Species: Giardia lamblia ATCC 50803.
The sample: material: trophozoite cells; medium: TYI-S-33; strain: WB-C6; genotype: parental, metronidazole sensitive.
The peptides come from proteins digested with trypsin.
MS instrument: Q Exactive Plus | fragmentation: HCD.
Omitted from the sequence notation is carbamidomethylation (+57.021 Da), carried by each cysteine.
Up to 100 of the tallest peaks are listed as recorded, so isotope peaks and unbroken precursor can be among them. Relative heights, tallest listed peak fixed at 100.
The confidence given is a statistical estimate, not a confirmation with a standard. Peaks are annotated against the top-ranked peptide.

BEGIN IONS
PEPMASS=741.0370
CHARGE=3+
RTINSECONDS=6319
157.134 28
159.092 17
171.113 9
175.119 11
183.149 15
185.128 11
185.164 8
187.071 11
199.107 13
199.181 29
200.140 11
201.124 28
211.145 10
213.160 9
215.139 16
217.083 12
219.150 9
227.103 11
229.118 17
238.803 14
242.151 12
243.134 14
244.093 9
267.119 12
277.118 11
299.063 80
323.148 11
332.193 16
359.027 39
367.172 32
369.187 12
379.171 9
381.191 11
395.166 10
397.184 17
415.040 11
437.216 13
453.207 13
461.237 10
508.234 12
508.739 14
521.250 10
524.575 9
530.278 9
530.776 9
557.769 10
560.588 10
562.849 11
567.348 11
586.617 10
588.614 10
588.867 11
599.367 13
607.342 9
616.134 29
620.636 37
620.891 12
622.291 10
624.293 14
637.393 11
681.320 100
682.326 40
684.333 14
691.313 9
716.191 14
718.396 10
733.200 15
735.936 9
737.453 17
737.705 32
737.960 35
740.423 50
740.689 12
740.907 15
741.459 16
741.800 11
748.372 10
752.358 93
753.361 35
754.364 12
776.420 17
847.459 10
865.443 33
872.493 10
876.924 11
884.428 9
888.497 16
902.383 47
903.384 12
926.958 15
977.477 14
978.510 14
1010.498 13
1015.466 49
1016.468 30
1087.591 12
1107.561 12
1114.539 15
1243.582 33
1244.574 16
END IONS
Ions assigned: {"332.193": "y4", "461.237": "y5 +E", "624.293": "y6 +Y", "681.320": "y7 +G", "752.358": "y8 +A", "865.443": "y9 +L", "978.510": "y10 +L", "1107.561": "y11 +E", "902.383": "b9", "1015.466": "b10 +I", "508.234": "b10^2+", "1114.539": "b11 +V", "557.769": "b11^2+", "1243.582": "b12 +E", "622.291": "b12^2+", "200.140": "y2-H2O", "201.124": "y2-NH3", "242.151": "internal LAG", "244.093": "internal EGG", "508.739": "b10^2+ isotope", "682.326": "y7 isotope", "753.361": "y8 isotope", "754.364": "y8 2nd isotope", "903.384": "b9 isotope", "1016.468": "b10 isotope", "1244.574": "b12 isotope"}
Matches:
1) MAAAHGYAEIVELLAGYEGGAK	90%
Molecular formula: C99H153N25O31S | Calculated monoisotopic mass: 2220.0885 Da | Matched intensity: 37% | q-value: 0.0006 | Source protein: Ankyrin repeat protein 1 (GL50803_00102813, A8BAG8) | Protein positions: 134-155 | Species: Giardia intestinalis | Precursor neutral mass: 2220.089 Da | Specificity: one end was not made by the enzyme | Order taken from the database: M1-E9, G19-K22